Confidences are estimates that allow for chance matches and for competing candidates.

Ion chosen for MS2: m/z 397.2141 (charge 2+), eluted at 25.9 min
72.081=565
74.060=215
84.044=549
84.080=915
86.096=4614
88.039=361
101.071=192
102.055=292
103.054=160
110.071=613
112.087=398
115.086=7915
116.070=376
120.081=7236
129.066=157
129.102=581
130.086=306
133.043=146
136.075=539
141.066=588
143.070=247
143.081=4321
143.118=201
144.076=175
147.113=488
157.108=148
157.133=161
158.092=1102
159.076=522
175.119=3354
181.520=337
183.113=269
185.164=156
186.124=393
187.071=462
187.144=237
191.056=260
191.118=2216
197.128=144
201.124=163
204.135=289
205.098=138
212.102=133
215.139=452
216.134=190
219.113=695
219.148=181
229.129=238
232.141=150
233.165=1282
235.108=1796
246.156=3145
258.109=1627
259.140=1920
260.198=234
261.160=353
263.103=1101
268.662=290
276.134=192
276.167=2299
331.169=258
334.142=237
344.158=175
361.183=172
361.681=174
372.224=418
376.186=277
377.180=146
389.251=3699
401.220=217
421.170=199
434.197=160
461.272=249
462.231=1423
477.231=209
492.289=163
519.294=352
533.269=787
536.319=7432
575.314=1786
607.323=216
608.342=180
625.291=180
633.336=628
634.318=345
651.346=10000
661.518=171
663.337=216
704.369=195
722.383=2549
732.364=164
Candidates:
* AADFITR | very high
Modifications: none
Elemental formula: C35H56N10O11
Matched intensity: 74%
Cleavages seen: 6 of 6
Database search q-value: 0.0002
Protein: Transmembrane protein (TGME49_225150, S8EXB9)
Location: 83-89
Organism: Toxoplasma gondii
Neutral mass: 792.414 Da
Annotated peaks: 175.12: y1 +R, 276.17: y2 +T, 389.25: y3 +I, 536.32: y4 +F, 268.66: y4 2+, 651.35: y5 +D, 722.38: y6 +A, 143.08: b2 +AA, 258.11: b3 +D, 157.11: y1-H2O, 158.09: y1-NH3, 259.14: y2-NH3, 372.22: y3-NH3, 519.29: y4-NH3, 633.34: y5-H2O, 634.32: y5-NH3, 704.37: y6-H2O, 115.09: a2, 159.08: int. AD-CO, 187.07: int. AD, 187.14: int. IT-CO, 197.13: int. IT-H2O, 215.14: int. IT, 233.17: int. FI-CO, 235.11: int. DF-CO, 261.16: int. FI, 263.10: int. DF, 334.14: int. ADF, 376.19: int. DFI, 477.23: int. DFIT, 74.06: Imm-T, 86.10: Imm-L/I, 88.04: Imm-D, 112.09: Imm-R-NH3, 120.08: Imm-F

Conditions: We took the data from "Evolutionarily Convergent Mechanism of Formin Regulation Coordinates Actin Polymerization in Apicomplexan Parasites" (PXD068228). organism=Toxoplasma gondii ME49. Sample conditions: strain: ME49; extract: in-gel tryptic digest. Digestion enzyme: trypsin. Acquisition was done on Orbitrap Eclipse.